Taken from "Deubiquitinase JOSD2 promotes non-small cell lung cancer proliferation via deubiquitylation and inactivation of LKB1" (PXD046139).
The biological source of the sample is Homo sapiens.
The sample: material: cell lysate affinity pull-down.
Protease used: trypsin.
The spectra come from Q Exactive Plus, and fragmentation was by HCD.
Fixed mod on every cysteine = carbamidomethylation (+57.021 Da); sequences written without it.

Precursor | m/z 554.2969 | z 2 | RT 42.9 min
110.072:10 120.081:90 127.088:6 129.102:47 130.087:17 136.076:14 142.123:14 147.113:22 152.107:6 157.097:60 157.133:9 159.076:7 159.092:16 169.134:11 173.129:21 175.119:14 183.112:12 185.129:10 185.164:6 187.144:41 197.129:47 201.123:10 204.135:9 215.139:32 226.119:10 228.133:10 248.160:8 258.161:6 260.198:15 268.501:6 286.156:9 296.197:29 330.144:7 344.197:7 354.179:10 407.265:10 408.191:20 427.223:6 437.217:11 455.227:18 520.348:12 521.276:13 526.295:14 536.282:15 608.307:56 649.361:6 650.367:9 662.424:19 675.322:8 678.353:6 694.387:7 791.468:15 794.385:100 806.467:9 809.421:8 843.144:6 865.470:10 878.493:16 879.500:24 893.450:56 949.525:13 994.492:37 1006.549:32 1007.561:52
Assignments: 794.385 -> y6, 893.450 -> y7, 608.307 -> y5, 197.129 -> b2-H2O, 129.102 -> y1-H2O, 187.144 -> a2, 215.139 -> b2, 296.197 -> b3-H2O, 147.113 -> y1, 408.191 -> y3, 130.087 -> y1-NH3, 159.092 -> imm(W), 521.276 -> y4, 248.160 -> y2
Suggested sequence: ITVWSLCTK [confident, 99%]
Formula: C50H82N12O14S; Theoretical neutral mass: 1106.5794 Da; Precursor mass error: -0.2 ppm; Intensity explained: 40%; Bonds covered: 7 of 8; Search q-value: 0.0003; Protein match: WD repeat-containing protein WRAP73 (WRAP73, Q9P2S5); Position in protein: 116-124; Stretches of unproven order: I1-T2